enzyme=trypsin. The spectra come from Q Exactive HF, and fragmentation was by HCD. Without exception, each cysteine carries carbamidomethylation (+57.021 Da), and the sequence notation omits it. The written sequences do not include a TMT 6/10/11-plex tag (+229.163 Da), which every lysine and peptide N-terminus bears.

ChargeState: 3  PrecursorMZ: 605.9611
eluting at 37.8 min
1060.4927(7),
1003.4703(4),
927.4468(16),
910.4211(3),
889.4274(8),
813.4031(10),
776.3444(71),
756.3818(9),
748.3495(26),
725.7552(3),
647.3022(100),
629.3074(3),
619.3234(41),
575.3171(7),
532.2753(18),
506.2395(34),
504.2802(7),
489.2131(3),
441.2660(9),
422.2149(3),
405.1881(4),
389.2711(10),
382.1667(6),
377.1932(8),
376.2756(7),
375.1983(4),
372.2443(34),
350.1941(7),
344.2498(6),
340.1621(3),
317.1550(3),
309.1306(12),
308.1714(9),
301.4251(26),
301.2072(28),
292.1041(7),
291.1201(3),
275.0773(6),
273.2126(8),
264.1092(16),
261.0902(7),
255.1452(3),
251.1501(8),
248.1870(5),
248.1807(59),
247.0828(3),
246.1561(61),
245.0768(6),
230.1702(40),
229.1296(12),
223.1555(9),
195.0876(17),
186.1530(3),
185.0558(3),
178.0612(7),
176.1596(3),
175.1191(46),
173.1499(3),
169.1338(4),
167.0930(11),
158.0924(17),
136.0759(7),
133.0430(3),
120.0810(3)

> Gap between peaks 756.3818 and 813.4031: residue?
The step is 57.0213; glycine (G) has residue mass 57.0215 and matches it.

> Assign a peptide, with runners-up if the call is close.
- AACDEINGHLMEAR (prob. 99%)

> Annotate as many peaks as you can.
ion	m/z
immonium C(cam)	133.04
y1-NH3	158.09
GH-CO internal	167.09
y1	175.12
GH internal	195.09
HL-CO internal	223.16
y2-NH3	229.13
intact tag	230.17
DE internal	245.08
y2	246.16
HL internal	251.15
ME internal	261.09
a1	273.21
b1	301.21
GHL internal	308.17
NGH internal	309.13
a2	344.25
b2	372.24
y3	375.20
INGH internal	422.21
y4-NH3	489.21
a3	504.28
y4	506.24
b3	532.28
y5	619.32
b4	647.30
a5	748.35
y6	756.38
b5	776.34
y7	813.40
b6	889.43
y8-NH3	910.42
y8	927.45
b7	1003.47
b8	1060.49

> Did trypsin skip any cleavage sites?
It has none.